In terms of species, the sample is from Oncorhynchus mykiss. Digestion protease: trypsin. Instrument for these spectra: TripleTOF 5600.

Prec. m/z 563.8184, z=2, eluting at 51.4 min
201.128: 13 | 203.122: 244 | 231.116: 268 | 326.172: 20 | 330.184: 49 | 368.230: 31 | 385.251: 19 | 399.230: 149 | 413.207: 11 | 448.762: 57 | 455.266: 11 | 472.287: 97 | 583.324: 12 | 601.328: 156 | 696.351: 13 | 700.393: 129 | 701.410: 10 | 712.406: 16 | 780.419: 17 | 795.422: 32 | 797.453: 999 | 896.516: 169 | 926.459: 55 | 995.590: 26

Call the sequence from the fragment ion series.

The precursor, m/z 563.8184 with charge state 2+, has neutral mass 1125.622 Da.

Reading from the C-terminal end, the y series starts at water plus a proton (19.018):
y? 385.251: +366.233 = an unassigned stretch
y? 472.287: +87.036 = S
y? 601.328: +129.041 = E
y? 700.393: +99.065 = V
y? 797.453: +97.060 = P
y? 896.516: +99.063 = V
y? 995.590: +99.074 = V
The last y ion falls 131.04 short of MH+, which corresponds to M

b ladder from the N-terminus, baseline proton = 1.007:
b2 231.116: +230.109 = maybe E + T, or M + V; order not shown
b3 330.184: +99.068 = V

Combined: MVVPVES(366.233 Da). These steps give only the mass of each gap.

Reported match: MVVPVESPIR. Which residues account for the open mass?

366.233 Da is PIR, whose residues add up to 366.238.
Its calculated mass is 1125.622 Da, and the precursor gives 1125.622.

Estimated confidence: 0.99
Explained peaks:
  203.12 a2
  231.12 b2
  326.17 PVE internal
  330.18 b3
  368.23 y3-NH3
  385.25 y3
  399.23 y7++
  448.76 y8++
  455.27 y4-NH3
  472.29 y4
  583.32 y5-H2O
  601.33 y5
  700.39 y6
  780.42 y7-NH3
  797.45 y7
  896.52 y8
  995.59 y9